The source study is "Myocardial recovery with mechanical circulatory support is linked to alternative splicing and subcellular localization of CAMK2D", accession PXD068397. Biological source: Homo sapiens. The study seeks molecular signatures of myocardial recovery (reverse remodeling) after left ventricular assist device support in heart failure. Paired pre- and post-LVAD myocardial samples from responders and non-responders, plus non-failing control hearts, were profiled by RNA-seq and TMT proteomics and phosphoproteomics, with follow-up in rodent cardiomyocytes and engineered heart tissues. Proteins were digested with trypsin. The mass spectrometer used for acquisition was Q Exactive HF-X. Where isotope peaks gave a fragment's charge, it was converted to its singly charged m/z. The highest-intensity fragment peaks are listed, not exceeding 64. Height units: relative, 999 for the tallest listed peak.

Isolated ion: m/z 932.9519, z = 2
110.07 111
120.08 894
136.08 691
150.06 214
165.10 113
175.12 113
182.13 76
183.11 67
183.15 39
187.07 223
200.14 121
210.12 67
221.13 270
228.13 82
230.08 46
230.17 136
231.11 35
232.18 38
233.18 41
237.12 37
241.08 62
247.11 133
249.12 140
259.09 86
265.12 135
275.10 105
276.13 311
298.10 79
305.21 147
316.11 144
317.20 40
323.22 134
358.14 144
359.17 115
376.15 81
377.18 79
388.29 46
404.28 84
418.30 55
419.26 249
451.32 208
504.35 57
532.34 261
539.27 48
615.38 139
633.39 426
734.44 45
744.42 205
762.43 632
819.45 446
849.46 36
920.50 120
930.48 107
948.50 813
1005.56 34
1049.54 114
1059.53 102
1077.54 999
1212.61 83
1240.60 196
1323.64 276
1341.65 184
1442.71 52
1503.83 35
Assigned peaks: y1 +M 150.06; y2 +V 249.12; y3 +Q 377.18; b1 +[TMTpro]-N 419.26; b2 +L 532.34; b3 +T 633.39; b4 +E 762.43; b5 +G 819.45; b6 +E 948.50; b7 +E 1077.54; b8 +Y 1240.60; b9 +T 1341.65; y3-H2O 359.17; b3-H2O 615.38; b4-H2O 744.42; b6-H2O 930.48; b7-H2O 1059.53; b9-H2O 1323.64; a2 504.35; a4 734.44; a6 920.50; a7 1049.54; a8 1212.61; internal EG 187.07; internal QV-CO 200.14; internal QV 228.13; internal YT-CO 237.12; internal EE-H2O 241.08; internal YT-H2O 247.11; internal EE 259.09; internal YT 265.12; internal FQ 276.13; internal EGE-H2O 298.10; internal EGE 316.11; imm F 120.08; imm Y 136.08; tag ion 305.21
Proposed peptide: [TMTpro]-NLTEGEEYTFQVM [0.99]
PTMs: a TMTpro tag on the N-terminus
Molecular formula: C76[13C]7H126N16[15N]2O28S
Precursor error: +0.4 ppm
Matched intensity: 80%
Bond coverage: 12 of 12
Protein's organism: Homo sapiens
Measured neutral mass: 1863.889 Da
Stretches of unproven order: none